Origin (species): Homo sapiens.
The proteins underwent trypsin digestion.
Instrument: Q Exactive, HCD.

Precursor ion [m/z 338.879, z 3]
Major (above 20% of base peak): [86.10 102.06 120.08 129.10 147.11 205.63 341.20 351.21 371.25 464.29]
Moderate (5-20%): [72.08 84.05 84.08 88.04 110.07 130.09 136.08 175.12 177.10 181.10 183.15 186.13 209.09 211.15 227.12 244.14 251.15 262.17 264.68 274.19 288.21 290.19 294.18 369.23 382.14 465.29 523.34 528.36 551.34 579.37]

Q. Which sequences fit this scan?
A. SRPPLLGFK
How sure: 99%

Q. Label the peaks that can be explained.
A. 84.08 imm(K-NH3), 86.10 imm(L/I), 120.08 imm(F), 129.10 y1-H2O, 130.09 y1-NH3, 147.11 y1, 183.15 int PL-CO, 211.15 int PL, 227.12 b2-NH3, 244.14 b2, 294.18 y2, 341.20 b3, 351.21 y3, 464.29 y4, 523.34 a5, 551.34 b5

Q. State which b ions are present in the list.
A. b2, b3 and b5.

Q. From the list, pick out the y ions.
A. y1, y2, y3 and y4.